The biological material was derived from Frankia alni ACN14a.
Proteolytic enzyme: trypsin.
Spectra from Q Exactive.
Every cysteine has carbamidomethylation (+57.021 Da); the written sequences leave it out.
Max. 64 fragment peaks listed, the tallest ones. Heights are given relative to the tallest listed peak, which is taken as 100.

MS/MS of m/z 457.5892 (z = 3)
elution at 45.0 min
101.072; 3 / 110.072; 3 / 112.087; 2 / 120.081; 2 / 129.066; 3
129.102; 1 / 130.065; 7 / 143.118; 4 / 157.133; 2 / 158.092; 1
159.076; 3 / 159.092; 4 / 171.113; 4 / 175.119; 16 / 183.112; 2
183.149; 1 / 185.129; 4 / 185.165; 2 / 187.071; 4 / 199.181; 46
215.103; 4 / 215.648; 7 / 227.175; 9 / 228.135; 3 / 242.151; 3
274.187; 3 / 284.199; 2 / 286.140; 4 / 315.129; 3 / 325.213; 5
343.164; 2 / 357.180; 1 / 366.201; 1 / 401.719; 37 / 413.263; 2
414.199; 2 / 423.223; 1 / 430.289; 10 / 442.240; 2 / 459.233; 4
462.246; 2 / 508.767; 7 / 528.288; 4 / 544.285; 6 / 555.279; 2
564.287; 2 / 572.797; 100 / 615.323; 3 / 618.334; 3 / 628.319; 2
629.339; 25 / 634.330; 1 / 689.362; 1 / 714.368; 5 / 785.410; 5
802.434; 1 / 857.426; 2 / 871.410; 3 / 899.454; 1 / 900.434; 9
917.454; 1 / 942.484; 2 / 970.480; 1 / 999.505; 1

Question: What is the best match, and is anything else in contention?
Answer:
  LLGAVDAWDRVR	secure, 99%

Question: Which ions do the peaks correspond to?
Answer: 101.072 int GA-CO, 112.087 imm(R-NH3), 129.066 int GA, 143.118 int LG-CO, 158.092 y1-NH3, 159.076 int DA-CO, 159.092 imm(W), 171.113 int LG, 175.119 y1, 187.071 int DA, 199.181 a2, 215.103 int VD, 215.648 y3 2+, 227.175 b2, 228.135 int GAV, 242.151 int LGA, 274.187 y2, 284.199 b3, 286.140 int AVD, 343.164 int GAVD, 357.180 int AVDA, 366.201 y5 2+, 401.719 y6 2+, 413.263 y3-NH3, 430.289 y3, 459.233 y7 2+, 508.767 y8 2+, 528.288 y4-NH3, 544.285 y9 2+, 564.287 y10-NH3 2+, 572.797 y10 2+, 629.339 y11 2+, 714.368 y5-NH3, 785.410 y6-NH3, 802.434 y6, 899.454 y7-H2O, 900.434 y7-NH3, 917.454 y7, 999.505 y8-NH3

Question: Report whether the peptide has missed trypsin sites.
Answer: 1: after R10.

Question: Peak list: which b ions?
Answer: b2 and b3.